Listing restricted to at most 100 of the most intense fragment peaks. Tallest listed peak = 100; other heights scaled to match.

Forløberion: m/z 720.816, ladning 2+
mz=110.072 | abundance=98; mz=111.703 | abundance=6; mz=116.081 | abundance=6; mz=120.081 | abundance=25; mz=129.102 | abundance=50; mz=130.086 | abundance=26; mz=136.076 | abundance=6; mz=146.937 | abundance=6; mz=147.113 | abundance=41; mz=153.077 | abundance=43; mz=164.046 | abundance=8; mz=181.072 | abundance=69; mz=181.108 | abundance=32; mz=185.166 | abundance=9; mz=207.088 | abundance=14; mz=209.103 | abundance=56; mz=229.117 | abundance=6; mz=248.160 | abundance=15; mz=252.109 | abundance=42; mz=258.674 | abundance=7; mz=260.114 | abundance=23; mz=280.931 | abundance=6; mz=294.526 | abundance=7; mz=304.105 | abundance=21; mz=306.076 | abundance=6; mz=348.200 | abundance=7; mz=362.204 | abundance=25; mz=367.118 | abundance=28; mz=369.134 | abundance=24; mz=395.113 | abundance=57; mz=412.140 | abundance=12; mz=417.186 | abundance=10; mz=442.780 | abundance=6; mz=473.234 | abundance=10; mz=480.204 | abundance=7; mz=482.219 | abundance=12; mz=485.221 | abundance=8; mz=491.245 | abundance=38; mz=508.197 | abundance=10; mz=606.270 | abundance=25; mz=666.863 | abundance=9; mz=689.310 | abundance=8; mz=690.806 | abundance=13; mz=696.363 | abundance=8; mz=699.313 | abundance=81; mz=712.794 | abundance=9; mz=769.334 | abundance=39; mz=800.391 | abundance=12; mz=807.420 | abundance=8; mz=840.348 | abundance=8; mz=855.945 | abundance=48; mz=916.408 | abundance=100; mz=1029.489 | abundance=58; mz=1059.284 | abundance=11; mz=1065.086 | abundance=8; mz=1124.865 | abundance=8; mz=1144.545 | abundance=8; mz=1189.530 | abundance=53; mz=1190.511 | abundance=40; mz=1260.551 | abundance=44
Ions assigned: {"immonium H": 110.072, "immonium F": 120.081, "y1-H2O": 129.102, "y1-NH3": 130.086, "immonium Y": 136.076, "y1": 147.113, "a1": 153.077, "b1": 181.072, "y2": 248.160, "b2": 252.109, "y3": 362.204, "b3": 412.140, "y4-H2O": 473.234, "y4": 491.245, "y5": 606.270, "y6": 769.334, "y7": 916.408, "y8": 1029.489, "y9": 1189.530, "y10": 1260.551}
Proposed peptide: [Carbamyl]-HAC[Carbamidomethyl]IFYDENTK, 0.99
Modified residues: carbamylation on the N-terminus and carbamidomethylation on C3
Theoretical neutral mass: 1439.6140 Da
Cleavages seen: 10 of 10
Measured neutral mass: 1439.617 Da
Order not shown by the fragments: none

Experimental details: Source organism: Homo sapiens. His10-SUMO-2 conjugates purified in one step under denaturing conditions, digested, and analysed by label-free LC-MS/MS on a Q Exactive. Sample details: strain: U2OS; treatment: hydroxyurea; time: 2 h; extract: His10-SUMO-2 conjugate purification (denaturing). Cleaved with trypsin. The technique used to fragment the peptides was HCD.